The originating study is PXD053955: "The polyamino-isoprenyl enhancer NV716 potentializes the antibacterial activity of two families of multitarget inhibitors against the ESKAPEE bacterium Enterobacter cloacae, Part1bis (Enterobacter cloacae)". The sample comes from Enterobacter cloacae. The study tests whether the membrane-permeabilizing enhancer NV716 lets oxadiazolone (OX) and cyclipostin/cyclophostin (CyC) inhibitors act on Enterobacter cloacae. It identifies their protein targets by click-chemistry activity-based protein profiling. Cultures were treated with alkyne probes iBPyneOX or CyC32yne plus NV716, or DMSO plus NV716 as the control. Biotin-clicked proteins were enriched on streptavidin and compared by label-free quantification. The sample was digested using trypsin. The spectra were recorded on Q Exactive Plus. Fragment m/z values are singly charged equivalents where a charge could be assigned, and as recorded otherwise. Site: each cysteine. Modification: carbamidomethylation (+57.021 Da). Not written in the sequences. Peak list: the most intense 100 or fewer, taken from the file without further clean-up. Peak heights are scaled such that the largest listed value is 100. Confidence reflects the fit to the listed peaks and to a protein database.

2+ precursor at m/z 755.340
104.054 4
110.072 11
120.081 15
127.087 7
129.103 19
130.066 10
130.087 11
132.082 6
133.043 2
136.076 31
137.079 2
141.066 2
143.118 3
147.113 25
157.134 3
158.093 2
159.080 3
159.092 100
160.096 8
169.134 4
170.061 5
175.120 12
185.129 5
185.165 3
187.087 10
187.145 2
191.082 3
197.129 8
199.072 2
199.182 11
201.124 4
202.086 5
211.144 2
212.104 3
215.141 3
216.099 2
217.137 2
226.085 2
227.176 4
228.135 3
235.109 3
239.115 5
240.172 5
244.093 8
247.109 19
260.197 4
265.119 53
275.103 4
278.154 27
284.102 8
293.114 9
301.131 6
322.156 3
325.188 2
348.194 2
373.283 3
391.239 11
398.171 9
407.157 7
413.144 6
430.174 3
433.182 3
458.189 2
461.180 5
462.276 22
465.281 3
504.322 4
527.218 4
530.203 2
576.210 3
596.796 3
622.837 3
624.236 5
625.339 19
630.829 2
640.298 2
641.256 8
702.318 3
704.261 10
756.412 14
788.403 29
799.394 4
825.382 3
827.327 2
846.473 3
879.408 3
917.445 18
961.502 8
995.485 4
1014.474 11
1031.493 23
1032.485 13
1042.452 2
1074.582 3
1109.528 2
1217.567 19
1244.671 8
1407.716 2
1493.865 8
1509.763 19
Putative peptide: EYWNEYYAIMK, confident, 99%
Formula: C72H96N14O20S; Monoisotopic mass: 1508.6646 Da; Explained intensity: 58%; Cleavages seen: 9 of 10; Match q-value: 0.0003; Source protein: NADP-dependent malic enzyme (WP5S18C02_35090, A0A6S5JQB5); Residues: 509-519; Taxon: Enterobacter cloacae; Residues the ladder does not order: E1-Y2
Explained peaks:
- immonium M, 104.054
- y1-H2O+, 129.103
- y1-NH3+, 130.087
- immonium Y, 136.076
- immonium Y isotope, 137.079
- y1+, 147.113
- AI-CO internal, 157.134
- immonium W, 159.092
- immonium W isotope, 160.096
- AI internal, 185.129
- NE-CO internal, 216.099
- NE-H2O internal, 226.085
- YA internal, 235.109
- NE internal, 244.093
- a2+, 265.119
- b2-H2O+, 275.103
- y2+, 278.154
- b2+, 293.114
- WN internal, 301.131
- YAI internal, 348.194
- y3+, 391.239
- YYA internal, 398.171
- NEY internal, 407.157
- WNE internal, 430.174
- b3-H2O+, 461.180
- y4+, 462.276
- EYYA internal, 527.218
- b4-NH3+, 576.210
- y5+, 625.339
- y6+, 788.403
- y7+, 917.445
- y8+, 1031.493
- y9+, 1217.567